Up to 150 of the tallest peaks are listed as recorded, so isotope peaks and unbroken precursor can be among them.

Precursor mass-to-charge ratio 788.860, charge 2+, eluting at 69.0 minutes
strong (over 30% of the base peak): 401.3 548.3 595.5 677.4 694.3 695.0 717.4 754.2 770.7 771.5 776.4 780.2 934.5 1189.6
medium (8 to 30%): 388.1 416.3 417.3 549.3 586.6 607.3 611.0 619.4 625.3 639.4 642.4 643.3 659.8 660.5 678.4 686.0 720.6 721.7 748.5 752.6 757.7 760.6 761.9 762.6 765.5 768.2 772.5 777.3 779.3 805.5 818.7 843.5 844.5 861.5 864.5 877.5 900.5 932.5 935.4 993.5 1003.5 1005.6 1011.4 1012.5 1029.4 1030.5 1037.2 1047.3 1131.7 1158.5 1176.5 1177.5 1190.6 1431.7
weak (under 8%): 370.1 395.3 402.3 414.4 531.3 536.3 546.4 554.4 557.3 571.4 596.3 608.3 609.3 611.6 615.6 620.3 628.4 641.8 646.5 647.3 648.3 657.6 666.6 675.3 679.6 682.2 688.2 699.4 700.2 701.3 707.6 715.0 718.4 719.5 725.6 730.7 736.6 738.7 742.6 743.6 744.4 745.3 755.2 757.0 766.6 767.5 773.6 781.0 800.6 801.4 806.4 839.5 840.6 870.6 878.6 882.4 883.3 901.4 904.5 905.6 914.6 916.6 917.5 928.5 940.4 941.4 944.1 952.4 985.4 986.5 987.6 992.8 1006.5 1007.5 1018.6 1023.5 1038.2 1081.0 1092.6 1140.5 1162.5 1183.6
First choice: EEEPSAGTVEFPER [99%]
Formula: C67H101N17O27
Explained intensity: 38%
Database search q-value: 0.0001
Species: Magallana gigas
Precursor neutral mass: 1575.705 Da
Residues whose order the peaks leave open: P12-R14
Peak labels: 370.1: b3-H2O+; 388.1: b3+; 401.3: y3+; 402.3: y3+ 13C; 531.3: y4-NH3+; 548.3: y4+; 549.3: y4+ 13C; 595.5: y11++; 625.3: b6-H2O+; 643.3: b6+; 659.8: y12++; 677.4: y5+; 678.4: y5+ 13C; 682.2: b7-H2O+; 700.2: b7+; 776.4: y6+; 777.3: y6+ 13C; 780.2: precursor-H2O++; 877.5: y7+; 878.6: y7+ 13C; 882.4: b9-H2O+; 900.5: b9+; 901.4: b9+ 13C; 916.6: y8-H2O+; 934.5: y8+; 935.4: y8+ 13C; 1005.6: y9+; 1006.5: y9+ 13C; 1011.4: b10-H2O+; 1012.5: b10-H2O+ 13C; 1029.4: b10+; 1030.5: b10+ 13C; 1092.6: y10+; 1158.5: b11-H2O+; 1176.5: b11+; 1177.5: b11+ 13C; 1189.6: y11+; 1190.6: y11+ 13C

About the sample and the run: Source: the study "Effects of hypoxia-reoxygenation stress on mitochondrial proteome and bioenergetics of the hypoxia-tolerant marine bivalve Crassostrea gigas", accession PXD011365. The analysed material came from Magallana gigas. Sample conditions: material: gill mitochondria; extract: phosphoprotein-enriched mitochondrial proteins. The enzyme used for digestion was trypsin. Method used for fragmentation: CID. Expect fragment mass errors of up to 0.5 m/z.